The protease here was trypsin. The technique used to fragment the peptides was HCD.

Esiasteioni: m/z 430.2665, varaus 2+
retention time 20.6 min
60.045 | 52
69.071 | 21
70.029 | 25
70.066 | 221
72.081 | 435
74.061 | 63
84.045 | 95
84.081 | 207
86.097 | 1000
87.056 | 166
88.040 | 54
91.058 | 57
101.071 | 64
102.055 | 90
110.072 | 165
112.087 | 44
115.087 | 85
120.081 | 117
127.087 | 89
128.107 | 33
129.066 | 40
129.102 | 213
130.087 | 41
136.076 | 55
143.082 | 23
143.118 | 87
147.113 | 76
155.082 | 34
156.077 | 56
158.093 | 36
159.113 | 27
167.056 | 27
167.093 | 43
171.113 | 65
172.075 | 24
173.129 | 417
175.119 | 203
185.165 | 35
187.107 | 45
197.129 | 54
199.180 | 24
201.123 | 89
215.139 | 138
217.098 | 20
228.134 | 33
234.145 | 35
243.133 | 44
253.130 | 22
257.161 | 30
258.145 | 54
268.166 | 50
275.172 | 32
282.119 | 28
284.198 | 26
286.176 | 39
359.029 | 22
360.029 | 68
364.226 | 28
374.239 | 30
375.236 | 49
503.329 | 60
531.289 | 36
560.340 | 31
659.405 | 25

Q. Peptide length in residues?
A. 8 amino acid residues.

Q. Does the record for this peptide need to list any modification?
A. None.

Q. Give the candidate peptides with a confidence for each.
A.
1) SIVSVVQK (confidence 0.98)

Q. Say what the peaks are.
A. a1 = 60.05, V immonium = 72.08, Q-17 immonium = 84.05, K-17 immonium = 84.08, L/I immonium = 86.10, Q immonium = 101.07, y1-18 = 129.10, y1-17 = 130.09, y1 = 147.11, internal VS-28 = 159.11, a2 = 173.13, internal VS = 187.11, b2 = 201.12, internal VQ = 228.13, y2-18 = 257.16, y2-17 = 258.15, internal VSV-18 = 268.17, y2 = 275.17, internal VSV = 286.18, y3 = 374.24, y5 = 560.34, y6 = 659.41

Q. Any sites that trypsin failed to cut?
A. Zero.

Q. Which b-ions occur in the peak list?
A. b2.